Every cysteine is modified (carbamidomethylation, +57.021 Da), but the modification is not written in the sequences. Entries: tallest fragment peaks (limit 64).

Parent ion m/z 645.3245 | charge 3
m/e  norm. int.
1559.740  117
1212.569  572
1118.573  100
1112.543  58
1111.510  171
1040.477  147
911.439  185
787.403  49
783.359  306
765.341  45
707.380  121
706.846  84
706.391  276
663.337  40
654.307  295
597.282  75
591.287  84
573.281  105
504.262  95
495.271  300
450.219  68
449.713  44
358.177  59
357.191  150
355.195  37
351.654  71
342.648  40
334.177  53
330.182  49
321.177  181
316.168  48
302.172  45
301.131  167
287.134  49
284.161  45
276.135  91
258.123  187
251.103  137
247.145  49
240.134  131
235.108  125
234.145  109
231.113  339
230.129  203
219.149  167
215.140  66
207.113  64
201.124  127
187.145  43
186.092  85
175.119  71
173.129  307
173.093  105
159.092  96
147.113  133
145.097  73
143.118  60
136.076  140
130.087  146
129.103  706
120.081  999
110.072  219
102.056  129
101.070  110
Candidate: QFVFSITAEKEGFESSK
Confidence: firm
Monoisotopic mass: 1932.9469 Da
Mass error: +2.5 ppm
Explained intensity: 69%
Cleavages seen: 15 of 16
Peaks accounted for: 101.070 -> a1, 102.056 -> E immonium, 120.081 -> F immonium, 129.103 -> y1-H2O, 130.087 -> y1-NH3, 145.097 -> int. TA-CO, 147.113 -> y1, 173.093 -> int. TA, 173.129 -> int. SI-CO, 187.145 -> int. IT-CO, 201.124 -> int. SI, 207.113 -> int. FS-CO, 215.140 -> int. IT, 219.149 -> int. FV-CO, 234.145 -> y2, 235.108 -> int. FS, 247.145 -> int. FV, 258.123 -> b2-H2O, 276.135 -> b2, 284.161 -> int. SIT-H2O, 302.172 -> int. SIT, 321.177 -> y3, 334.177 -> int. VFS, 357.191 -> b3-H2O, 358.177 -> b3-NH3, 450.219 -> y4, 504.262 -> b4-H2O, 591.287 -> b5-H2O, 597.282 -> y5, 654.307 -> y6, 663.337 -> y12 2+, 706.846 -> y13 2+, 765.341 -> y7-H2O, 783.359 -> y7, 911.439 -> y8, 1040.477 -> y9, 1111.510 -> y10, 1212.569 -> y11, 1559.740 -> y14

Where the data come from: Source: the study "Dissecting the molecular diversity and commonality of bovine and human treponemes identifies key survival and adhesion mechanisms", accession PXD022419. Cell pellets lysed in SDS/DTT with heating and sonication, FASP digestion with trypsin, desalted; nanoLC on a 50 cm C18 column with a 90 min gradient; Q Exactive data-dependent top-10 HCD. Experimental condition: organism: Treponema pedis; material: cell pellet. Proteins were proteolysed with trypsin. The instrument in this experiment was Q Exactive.